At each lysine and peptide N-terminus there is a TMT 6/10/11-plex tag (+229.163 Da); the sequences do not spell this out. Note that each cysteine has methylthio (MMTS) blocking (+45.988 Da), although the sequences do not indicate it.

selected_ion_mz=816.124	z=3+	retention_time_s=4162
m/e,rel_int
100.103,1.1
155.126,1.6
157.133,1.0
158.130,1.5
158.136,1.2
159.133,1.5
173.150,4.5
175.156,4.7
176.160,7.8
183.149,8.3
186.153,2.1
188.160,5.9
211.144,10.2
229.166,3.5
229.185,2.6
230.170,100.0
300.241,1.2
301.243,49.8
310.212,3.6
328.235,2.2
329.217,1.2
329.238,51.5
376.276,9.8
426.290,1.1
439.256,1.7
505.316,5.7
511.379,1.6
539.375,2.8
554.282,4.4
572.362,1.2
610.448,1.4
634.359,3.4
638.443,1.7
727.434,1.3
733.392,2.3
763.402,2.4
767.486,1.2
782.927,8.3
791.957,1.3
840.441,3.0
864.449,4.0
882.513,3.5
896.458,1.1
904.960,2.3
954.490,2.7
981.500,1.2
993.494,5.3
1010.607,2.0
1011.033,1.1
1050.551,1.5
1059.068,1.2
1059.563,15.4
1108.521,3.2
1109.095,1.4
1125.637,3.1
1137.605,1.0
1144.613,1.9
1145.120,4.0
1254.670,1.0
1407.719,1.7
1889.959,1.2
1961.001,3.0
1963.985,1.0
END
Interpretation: VPLVEDVKDETEEEK [secure, 99%]
Modifications: only the fixed ones; Chemical formula: C99[13C]12H183N20[15N]3O37; Calculated mass: 2445.3459 Da; Matched intensity: 83%; Protein's organism: Oryctolagus cuniculus
Matched peaks: whole tag = 230.170; b1 = 329.238; a1 = 301.243; y14^2 = 1059.563; int. PL = 211.144; y1 = 376.276; int. PL-28 = 183.149; y9^2 = 782.927; y2 = 505.316; y6 = 993.494; int. PLVED = 554.282; y5 = 864.449; int. PLV = 310.212; b6 = 882.513; y3 = 634.359; y7 = 1108.521; y10^2 = 840.441; b3 = 539.375; y12^2 = 954.490; y4 = 763.402; y11^2 = 904.960; y8^2 = 733.392; b4 = 638.443; int. PLVE = 439.256; a3 = 511.379; y14-18^2 = 1050.551; a4 = 610.448; b10^2 = 791.957; b9^2 = 727.434; y12-18 = 1889.959; int. DVK = 572.362; b5 = 767.486; y13^2 = 1011.033; b2 = 426.290

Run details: This sample is of Oryctolagus cuniculus origin. The study tests whether microflow LC-MS/MS can replace nanoflow LC-MS/MS for deep TMT-based proteomics, applied to rabbit left ventricular myocardium from severe daunorubicin-induced cardiomyopathy. Three daunorubicin-treated and three saline control rabbits were TMT-labelled, pooled, and analysed after 1D or 2D (high-pH fractionation) separation. For digestion, trypsin was used. Note that the data were acquired on Q Exactive with HCD fragmentation.